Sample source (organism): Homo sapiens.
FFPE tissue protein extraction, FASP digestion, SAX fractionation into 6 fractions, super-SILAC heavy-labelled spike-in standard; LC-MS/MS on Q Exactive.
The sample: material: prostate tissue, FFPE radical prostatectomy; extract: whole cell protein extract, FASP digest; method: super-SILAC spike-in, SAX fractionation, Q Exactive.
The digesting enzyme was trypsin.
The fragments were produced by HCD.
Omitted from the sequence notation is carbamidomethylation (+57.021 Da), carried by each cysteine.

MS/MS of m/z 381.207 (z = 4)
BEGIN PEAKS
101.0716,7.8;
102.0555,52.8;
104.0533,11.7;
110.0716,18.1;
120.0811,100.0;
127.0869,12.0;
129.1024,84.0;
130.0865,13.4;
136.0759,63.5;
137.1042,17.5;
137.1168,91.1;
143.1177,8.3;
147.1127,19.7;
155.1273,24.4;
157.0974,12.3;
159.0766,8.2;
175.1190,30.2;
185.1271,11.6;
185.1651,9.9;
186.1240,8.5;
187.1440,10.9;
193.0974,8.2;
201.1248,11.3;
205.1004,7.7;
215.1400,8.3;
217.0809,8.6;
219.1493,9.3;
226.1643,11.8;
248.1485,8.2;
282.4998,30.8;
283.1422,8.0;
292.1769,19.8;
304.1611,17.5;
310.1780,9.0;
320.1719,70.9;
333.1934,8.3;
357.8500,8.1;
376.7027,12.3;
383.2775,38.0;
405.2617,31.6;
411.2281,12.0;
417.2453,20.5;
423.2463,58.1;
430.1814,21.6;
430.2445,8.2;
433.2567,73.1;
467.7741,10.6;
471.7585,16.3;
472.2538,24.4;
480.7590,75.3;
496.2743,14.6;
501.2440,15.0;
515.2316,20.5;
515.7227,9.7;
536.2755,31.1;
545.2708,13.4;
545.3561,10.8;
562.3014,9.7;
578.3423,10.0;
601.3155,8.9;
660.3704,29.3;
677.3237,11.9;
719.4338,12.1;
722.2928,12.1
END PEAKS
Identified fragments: 480.76 = y(8)^2; 433.26 = b(3); 320.17 = b(2); 136.08 = Imm-Y; 423.25 = y(7)^2; 102.06 = Imm-E; 405.26 = a(3); 536.28 = y(9)-H2O^2; 282.50 = y(7)^3; 175.12 = y(1); 660.37 = y(5); 417.25 = y(3); 292.18 = a(2); 304.16 = y(2); 471.76 = y(8)-H2O^2; 376.70 = parent-H2O^4; 677.32 = b(5); 562.30 = b(4); 601.32 = b(10)-NH3^2; 186.12 = GK internal
Peptide: RYLEN[Deamidated]GKDKLER
Conf.: 99%
Lower-ranked matches: -
Modified residues: deamidation on N5 | Calculated mass: 1520.7947 Da | Matched intensity: 46% | From protein: HLA class I histocompatibility antigen, B alpha chain (HLA-B, P01889) | Neutral mass: 1520.799 Da